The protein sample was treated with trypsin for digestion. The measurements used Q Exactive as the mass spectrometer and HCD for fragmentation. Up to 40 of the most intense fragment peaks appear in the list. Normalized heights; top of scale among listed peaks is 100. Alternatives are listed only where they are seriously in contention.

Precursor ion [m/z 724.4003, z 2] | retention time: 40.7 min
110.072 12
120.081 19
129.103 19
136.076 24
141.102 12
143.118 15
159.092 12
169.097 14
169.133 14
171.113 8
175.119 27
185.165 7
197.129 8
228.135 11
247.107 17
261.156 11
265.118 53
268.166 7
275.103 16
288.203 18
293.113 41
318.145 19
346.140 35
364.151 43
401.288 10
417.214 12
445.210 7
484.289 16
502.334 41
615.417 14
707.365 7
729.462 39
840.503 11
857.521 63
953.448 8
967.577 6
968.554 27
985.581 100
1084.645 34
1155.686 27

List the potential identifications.
EYAVQQNITILR, 99%

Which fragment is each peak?
175.12	y1+
288.20	y2+
401.29	y3+
502.33	y4+
615.42	y5+
729.46	y6+
857.52	y7+
985.58	y8+
1084.65	y9+
1155.69	y10+
293.11	b2+
364.15	b3+
967.58	y8-H2O+
968.55	y8-NH3+
484.29	y8-H2O++
275.10	b2-H2O+
346.14	b3-H2O+
445.21	b4-H2O+
265.12	a2+
143.12	internal AV-CO
171.11	internal AV
228.14	internal VQ
136.08	Y immonium